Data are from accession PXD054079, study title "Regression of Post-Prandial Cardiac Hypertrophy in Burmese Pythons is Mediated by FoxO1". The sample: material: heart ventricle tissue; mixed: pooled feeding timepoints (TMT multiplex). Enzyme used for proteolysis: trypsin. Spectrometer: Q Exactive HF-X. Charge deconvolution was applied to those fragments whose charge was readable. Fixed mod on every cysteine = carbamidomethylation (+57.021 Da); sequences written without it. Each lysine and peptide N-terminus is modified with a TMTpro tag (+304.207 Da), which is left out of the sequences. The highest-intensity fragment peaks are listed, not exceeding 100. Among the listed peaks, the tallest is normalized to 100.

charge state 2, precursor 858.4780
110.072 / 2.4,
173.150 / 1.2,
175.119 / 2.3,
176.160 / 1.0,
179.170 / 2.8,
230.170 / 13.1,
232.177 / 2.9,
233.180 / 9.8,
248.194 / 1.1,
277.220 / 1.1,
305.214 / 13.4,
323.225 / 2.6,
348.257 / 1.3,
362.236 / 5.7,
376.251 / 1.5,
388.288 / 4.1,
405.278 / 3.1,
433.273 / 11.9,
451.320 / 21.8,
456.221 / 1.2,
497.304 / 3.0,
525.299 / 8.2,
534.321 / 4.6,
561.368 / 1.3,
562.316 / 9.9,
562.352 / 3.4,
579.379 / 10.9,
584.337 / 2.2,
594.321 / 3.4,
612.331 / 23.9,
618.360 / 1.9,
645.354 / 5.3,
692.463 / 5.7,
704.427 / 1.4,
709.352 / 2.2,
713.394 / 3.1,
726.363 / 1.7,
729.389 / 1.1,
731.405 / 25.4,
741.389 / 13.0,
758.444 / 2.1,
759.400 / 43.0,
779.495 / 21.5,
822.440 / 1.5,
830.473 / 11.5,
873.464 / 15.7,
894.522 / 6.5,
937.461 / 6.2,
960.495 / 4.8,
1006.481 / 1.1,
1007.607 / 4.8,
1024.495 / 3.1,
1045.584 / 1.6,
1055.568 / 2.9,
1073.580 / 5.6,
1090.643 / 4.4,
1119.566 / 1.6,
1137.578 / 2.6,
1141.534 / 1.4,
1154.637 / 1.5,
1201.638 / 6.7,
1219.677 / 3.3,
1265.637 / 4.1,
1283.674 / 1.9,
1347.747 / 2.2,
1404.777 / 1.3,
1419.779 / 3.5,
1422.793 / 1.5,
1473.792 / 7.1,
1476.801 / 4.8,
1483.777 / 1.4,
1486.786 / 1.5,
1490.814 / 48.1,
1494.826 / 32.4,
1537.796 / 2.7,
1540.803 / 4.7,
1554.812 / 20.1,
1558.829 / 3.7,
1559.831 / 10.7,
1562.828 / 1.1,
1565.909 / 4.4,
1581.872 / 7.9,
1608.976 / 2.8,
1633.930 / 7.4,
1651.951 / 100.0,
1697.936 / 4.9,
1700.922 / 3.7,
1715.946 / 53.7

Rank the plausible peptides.
QEM[+15.9949]LDSLQK - firm, 99%

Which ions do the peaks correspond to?
305.214 intact tag, 405.278 a1, 433.273 b1, 451.320 y1, 534.321 a2, 561.368 y2-H2O, 562.316 b2, 562.352 y2-NH3, 579.379 y2, 645.354 b3-CH4SO, 692.463 y3, 709.352 b3, 779.495 y4, 822.440 b4, 873.464 b5-CH4SO, 894.522 y5, 937.461 b5, 960.495 b6-CH4SO, 1006.481 b6-H2O, 1007.607 y6, 1024.495 b6, 1073.580 b7-CH4SO, 1090.643 y7-CH4SO, 1119.566 b7-H2O, 1137.578 b7, 1154.637 y7, 1201.638 b8-CH4SO, 1265.637 b8, 1283.674 y8, 1715.946 prec

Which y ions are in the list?
y1, y2, y3, y4, y5, y6, y7 and y8.

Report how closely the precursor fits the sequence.
The m/z should be 858.4783 in theory, so the error is -0.4 ppm.

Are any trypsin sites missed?
No missed cleavages.

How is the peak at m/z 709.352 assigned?
The signal at m/z 709.352 is annotated b3: the first 3 residues (QEM), charge 1+.